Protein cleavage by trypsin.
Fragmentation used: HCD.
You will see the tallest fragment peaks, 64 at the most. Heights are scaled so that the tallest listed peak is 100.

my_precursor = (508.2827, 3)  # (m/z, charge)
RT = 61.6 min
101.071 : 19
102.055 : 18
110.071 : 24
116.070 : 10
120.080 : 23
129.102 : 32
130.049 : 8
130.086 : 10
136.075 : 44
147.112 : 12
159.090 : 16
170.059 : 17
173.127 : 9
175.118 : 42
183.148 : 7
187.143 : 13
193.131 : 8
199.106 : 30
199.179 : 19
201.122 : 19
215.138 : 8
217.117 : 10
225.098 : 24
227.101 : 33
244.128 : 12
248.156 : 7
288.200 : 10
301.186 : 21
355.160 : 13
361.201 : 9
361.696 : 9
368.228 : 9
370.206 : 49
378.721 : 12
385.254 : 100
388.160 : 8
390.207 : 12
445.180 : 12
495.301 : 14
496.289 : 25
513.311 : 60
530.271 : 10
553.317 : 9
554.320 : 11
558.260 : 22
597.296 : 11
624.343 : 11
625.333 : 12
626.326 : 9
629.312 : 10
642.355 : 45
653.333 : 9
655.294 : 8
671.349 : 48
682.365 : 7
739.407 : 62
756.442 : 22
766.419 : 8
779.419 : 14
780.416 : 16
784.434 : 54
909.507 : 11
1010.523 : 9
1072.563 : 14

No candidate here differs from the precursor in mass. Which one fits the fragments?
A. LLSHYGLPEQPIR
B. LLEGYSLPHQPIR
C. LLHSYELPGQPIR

Choose A, LLSHYGLPEQPIR. Counting the matched b and y ions gives 13 for A, 6 for B and 8 for C.

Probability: 0.99
Fragment matches: 101.07: Q immonium; 102.06: E immonium; 110.07: H immonium; 136.08: Y immonium; 173.13: internal LS-CO; 175.12: y1; 193.13: y3++; 199.11: internal PE-CO; 199.18: a2; 201.12: internal LS; 225.10: internal SH; 227.10: internal PE; 288.20: y2; 355.16: internal PEQ; 361.20: y6-H2O++; 361.70: y6-NH3++; 368.23: y3-NH3; 370.21: y6++; 385.25: y3; 388.16: internal SHY; 445.18: internal SHYG; 495.30: y4-H2O; 496.29: y4-NH3; 513.31: y4; 624.34: y5-H2O; 625.33: y5-NH3; 642.36: y5; 653.33: b6-H2O; 671.35: b6; 739.41: y6; 766.42: b7-H2O; 784.43: b7; 909.51: y8; 1010.52: b9; 1072.56: y9